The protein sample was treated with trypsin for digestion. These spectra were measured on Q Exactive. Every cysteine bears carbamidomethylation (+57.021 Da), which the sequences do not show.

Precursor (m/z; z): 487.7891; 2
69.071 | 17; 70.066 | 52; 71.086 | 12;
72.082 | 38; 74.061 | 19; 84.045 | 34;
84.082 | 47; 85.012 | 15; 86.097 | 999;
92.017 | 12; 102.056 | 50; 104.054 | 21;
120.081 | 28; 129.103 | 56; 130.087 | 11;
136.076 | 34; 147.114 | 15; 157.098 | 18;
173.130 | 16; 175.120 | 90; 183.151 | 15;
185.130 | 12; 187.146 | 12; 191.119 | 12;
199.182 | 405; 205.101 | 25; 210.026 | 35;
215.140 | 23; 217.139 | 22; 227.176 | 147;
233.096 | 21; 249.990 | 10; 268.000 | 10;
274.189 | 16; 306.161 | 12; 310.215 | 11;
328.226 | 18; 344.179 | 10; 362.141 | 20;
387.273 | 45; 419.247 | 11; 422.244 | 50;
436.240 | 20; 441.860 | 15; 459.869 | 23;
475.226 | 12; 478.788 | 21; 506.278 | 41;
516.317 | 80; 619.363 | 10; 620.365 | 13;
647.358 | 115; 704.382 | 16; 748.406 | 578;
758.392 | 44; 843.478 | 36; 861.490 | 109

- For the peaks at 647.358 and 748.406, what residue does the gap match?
  Subtraction gives 101.048, which matches the residue mass of threonine (T) (101.048).

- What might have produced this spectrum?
  ILTMELVR, probability 0.99

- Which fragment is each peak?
  175.120 is y1; 274.189 is y2; 387.273 is y3; 516.317 is y4; 647.358 is y5; 748.406 is y6; 861.490 is y7; 227.176 is b2; 328.226 is b3; 843.478 is y7-H2O; 422.244 is y7-H2O++; 310.215 is b3-H2O; 199.182 is a2; 478.788 is precursor-H2O++; 187.146 is internal LT-CO; 205.101 is internal TM-CO; 215.140 is internal LT; 233.096 is internal TM; 362.141 is internal TME; 475.226 is internal LTME; 72.082 is imm(V); 74.061 is imm(T); 84.045 is imm(E-H2O); 86.097 is imm(L/I); 102.056 is imm(E); 104.054 is imm(M)

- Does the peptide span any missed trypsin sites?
  Count: 0.